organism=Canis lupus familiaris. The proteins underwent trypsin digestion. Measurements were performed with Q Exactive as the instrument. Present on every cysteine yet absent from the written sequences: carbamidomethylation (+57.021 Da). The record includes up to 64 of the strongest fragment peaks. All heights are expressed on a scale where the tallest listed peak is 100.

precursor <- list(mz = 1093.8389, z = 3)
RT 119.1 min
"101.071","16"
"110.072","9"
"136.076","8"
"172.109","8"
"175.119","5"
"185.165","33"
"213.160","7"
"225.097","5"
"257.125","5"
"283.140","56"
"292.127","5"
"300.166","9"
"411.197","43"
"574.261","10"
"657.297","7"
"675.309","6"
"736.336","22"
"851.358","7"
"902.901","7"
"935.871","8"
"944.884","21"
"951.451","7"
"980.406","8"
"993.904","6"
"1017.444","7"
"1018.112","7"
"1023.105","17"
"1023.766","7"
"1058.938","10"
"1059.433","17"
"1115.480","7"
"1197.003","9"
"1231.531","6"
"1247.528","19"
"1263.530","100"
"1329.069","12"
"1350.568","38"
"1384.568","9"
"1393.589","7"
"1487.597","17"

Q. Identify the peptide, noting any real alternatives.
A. VLPGQQYTYILDASQDHSPGEEDSNCVTR (99%)

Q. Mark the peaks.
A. 175.119 y1+, 736.336 y6+, 851.358 y7+, 980.406 y8+, 1263.530 y11+, 1350.568 y12+, 1487.597 y13+, 944.884 y17++, 1058.938 y19++, 1115.480 y20++, 1197.003 y21++, 1247.528 y22++, 1329.069 y23++, 1023.105 y27+++, 213.160 b2+, 935.871 y17-H2O++, 993.904 y18-NH3++, 1384.568 y24-NH3++, 185.165 a2+, 225.097 internal HS, 257.125 internal QQ, 283.140 internal PGQ, 292.127 internal QY, 411.197 internal PGQQ, 574.261 internal PGQQY, 675.309 internal PGQQYT, 101.071 Q immonium, 110.072 H immonium, 136.076 Y immonium, 1059.433 y19++ isotope